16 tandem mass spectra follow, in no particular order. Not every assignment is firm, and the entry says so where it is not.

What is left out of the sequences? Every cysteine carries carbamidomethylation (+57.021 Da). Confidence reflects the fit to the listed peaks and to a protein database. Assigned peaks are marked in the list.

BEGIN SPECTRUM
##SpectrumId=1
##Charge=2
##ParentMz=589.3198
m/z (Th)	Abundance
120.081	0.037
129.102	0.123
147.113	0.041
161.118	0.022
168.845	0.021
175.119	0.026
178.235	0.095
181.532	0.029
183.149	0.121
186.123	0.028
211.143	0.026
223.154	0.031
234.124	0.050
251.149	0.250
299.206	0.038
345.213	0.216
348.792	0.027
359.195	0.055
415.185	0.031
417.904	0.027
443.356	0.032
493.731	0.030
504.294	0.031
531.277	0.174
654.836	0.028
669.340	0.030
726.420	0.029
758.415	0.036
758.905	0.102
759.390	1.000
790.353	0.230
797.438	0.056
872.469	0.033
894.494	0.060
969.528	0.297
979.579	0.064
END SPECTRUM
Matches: no reliable match

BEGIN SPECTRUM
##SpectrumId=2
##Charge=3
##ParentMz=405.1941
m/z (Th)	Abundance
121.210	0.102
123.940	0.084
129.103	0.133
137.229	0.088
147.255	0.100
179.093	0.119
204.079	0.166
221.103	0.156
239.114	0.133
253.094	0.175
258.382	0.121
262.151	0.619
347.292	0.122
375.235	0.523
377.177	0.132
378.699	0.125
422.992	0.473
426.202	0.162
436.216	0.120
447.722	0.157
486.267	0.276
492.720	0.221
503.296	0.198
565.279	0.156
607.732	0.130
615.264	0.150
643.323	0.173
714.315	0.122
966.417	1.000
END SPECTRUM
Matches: not identified

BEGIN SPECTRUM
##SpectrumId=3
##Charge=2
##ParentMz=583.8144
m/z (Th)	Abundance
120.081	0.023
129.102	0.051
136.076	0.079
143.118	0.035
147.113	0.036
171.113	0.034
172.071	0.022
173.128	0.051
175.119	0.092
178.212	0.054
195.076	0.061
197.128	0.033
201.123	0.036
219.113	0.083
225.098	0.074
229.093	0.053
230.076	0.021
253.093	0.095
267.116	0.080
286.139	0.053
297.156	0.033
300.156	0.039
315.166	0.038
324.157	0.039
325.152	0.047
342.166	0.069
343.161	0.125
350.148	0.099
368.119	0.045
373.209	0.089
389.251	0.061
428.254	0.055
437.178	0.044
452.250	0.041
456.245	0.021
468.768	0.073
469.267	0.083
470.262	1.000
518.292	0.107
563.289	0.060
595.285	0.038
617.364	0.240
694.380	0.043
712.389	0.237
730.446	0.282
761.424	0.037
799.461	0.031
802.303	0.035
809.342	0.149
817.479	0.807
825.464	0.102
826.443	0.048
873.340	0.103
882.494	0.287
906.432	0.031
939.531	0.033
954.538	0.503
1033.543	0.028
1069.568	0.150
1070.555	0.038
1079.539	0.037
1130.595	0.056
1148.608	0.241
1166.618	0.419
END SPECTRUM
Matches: no confident match

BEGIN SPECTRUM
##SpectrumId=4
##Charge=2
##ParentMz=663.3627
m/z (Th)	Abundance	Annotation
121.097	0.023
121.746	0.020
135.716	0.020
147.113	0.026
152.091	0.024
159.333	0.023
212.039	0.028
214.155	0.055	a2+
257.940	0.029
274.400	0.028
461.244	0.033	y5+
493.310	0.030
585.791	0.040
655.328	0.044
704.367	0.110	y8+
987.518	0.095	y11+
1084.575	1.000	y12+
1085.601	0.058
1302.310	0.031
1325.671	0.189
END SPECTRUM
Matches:
1. QLPPSVSGVAAGSR 85%
Molecular formula: C56H96N18O19
Bond coverage: 4 of 13
Source protein: Ubiquinone biosynthesis monooxygenase COQ6, mitochondrial (LOC113499099, A0A7E5W401)

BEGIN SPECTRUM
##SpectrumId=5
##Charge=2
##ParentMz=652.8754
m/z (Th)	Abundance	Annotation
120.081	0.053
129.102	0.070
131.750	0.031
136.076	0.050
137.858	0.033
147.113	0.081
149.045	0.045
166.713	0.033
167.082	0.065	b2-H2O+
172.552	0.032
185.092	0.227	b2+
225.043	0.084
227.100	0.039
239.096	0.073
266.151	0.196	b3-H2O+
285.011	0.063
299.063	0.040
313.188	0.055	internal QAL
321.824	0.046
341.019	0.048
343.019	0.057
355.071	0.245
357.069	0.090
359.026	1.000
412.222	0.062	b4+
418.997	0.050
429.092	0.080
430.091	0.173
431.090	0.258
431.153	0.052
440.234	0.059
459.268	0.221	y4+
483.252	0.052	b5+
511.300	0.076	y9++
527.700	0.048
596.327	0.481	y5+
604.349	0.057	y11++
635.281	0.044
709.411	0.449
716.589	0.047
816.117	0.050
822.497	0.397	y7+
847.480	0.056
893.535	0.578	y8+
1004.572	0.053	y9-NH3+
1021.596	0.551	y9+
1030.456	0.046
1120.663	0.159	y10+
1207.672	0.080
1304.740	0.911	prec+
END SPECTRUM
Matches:
1. PSVQALIHGLNR 90%
Molecular formula: C57H97N19O16
Bond coverage: 7 of 11

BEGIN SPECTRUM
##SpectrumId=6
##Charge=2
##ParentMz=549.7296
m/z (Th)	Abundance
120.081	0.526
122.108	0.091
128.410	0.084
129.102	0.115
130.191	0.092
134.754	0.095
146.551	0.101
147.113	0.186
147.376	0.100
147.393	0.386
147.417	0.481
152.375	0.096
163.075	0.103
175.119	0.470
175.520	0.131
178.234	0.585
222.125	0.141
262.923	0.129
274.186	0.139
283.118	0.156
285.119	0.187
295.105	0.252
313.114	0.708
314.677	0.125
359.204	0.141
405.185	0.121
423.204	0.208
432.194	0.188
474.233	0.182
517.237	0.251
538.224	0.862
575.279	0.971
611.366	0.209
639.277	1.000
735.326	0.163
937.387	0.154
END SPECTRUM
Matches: not identified

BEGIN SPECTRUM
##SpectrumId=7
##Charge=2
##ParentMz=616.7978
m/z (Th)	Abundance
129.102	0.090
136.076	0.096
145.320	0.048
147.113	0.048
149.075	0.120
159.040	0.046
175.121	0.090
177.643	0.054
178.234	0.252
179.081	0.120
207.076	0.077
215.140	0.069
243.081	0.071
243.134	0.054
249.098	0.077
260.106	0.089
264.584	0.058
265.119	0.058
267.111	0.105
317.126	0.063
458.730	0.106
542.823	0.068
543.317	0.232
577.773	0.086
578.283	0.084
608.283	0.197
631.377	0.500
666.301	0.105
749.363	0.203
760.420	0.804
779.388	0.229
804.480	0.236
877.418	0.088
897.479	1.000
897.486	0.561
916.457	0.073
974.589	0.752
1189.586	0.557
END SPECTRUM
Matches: no confident match

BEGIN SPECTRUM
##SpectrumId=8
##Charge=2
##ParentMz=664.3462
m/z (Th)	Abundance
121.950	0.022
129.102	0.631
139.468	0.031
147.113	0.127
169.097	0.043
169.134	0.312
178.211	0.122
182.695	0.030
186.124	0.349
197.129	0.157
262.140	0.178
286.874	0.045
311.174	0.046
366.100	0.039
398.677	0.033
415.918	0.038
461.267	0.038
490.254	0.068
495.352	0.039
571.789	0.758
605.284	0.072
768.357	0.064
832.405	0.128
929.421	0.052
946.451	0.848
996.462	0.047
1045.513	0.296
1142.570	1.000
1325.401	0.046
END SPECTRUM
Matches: not identified

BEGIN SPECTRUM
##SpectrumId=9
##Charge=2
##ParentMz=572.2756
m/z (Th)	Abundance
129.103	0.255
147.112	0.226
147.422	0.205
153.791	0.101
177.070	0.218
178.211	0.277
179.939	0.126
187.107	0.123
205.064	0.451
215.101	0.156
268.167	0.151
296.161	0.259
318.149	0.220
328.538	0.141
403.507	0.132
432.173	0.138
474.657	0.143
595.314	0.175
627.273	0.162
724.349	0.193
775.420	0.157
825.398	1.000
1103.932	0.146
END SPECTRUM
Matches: none found

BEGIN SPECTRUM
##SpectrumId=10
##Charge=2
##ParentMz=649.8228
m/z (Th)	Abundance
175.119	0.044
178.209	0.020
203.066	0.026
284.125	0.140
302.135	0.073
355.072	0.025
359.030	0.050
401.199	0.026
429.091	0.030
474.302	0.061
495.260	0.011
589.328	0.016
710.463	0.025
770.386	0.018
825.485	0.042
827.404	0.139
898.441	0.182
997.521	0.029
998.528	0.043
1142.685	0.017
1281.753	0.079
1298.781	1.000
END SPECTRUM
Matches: no confident match

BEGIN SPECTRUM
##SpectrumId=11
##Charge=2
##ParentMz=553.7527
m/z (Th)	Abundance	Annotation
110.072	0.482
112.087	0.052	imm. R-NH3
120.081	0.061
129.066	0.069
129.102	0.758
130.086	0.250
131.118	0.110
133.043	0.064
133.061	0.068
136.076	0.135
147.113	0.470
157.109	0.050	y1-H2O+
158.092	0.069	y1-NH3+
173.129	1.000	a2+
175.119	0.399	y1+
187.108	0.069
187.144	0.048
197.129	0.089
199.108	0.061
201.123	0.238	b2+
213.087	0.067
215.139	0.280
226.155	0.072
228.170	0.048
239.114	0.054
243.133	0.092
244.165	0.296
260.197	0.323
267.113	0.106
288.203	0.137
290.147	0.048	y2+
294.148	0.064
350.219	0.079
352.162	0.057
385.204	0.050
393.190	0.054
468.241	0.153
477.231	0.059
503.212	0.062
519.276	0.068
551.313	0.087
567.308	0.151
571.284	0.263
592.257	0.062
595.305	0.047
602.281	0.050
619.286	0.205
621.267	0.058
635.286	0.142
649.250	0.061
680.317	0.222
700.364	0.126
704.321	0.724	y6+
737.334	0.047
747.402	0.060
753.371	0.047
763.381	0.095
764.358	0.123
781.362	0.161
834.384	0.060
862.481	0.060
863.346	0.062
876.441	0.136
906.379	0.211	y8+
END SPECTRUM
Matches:
1. SISDPTSEDR 60%

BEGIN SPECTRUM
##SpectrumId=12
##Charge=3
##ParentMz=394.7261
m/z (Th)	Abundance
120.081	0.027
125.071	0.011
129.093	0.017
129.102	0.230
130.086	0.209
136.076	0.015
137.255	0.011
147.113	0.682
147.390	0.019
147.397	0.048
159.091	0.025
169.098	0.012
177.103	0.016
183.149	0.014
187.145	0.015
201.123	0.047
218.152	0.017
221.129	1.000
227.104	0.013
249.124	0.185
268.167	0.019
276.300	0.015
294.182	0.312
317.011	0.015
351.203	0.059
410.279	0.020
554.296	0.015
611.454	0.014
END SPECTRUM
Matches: no peptide assigned

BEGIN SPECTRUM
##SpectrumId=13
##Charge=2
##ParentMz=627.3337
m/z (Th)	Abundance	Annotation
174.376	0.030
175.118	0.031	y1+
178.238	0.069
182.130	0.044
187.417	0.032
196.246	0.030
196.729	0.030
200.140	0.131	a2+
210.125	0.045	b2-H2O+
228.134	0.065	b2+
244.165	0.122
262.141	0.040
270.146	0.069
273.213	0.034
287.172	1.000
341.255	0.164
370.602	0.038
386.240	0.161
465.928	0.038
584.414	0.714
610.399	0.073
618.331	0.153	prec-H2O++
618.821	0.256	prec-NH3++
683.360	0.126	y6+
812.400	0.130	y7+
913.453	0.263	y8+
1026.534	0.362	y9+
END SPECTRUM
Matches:
1. QVITENVAHSR 95%
Molecular formula: C52H88N18O18
Bond coverage: 5 of 10
Source protein: Cyclin-dependent kinase 2-interacting protein (LOC113498543, A0A7E5W180)

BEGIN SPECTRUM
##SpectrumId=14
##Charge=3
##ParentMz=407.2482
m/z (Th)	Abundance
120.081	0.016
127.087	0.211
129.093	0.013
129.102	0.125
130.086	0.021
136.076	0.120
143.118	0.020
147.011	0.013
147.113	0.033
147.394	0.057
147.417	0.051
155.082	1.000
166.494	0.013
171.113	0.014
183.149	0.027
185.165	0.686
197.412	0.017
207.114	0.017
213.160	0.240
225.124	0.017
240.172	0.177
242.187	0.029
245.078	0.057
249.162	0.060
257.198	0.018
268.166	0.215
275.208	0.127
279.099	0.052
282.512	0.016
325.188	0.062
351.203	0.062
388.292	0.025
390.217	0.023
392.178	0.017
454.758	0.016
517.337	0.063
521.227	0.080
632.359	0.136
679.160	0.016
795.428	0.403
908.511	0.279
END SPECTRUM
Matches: unidentified

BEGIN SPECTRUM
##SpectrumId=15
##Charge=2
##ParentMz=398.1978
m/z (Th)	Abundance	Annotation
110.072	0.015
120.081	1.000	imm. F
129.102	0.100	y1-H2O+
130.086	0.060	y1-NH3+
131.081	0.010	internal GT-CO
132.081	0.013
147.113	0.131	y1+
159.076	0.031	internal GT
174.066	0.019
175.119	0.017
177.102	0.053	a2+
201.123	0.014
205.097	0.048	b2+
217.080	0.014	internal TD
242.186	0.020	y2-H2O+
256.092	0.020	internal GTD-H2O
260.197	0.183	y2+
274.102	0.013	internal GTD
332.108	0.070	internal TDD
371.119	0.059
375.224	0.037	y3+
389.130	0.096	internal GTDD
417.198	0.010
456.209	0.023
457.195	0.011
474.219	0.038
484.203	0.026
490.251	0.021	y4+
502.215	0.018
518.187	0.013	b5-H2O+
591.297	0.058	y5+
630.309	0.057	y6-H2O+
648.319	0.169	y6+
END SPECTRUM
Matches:
1. FGTDDIK 95%
Molecular formula: C35H54N8O13
Bond coverage: 6 of 6

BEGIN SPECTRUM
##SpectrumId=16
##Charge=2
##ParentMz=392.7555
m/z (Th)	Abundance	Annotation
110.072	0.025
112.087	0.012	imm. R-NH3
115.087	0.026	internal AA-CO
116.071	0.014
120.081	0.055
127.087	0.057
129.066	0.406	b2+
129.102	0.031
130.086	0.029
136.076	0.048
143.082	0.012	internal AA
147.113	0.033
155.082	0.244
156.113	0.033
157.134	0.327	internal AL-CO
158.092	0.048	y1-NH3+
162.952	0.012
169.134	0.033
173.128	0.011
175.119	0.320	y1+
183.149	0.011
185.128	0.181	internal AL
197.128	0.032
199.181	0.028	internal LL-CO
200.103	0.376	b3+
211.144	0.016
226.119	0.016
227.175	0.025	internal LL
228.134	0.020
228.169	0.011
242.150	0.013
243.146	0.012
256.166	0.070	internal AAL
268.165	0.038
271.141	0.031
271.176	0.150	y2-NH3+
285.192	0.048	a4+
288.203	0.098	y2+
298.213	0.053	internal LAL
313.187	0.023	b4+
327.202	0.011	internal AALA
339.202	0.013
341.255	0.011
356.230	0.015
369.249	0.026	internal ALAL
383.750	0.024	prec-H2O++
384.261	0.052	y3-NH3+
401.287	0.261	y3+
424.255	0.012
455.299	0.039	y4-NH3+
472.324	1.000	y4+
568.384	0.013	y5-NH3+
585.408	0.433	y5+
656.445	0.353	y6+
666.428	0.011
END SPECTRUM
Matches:
1. GAALALLR 95%
Molecular formula: C35H65N11O9
Bond coverage: 6 of 7
Source protein: Cullin-associated NEDD8-dissociated protein 1 (LOC118274220, A0A2H1WDM1)

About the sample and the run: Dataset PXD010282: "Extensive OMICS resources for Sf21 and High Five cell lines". The study's record names Spodoptera frugiperda and Trichoplusia ni. Protein cleavage by trypsin. Peaks come from MaxQuant's processed lists, in which most multiply charged fragments are given as 1+.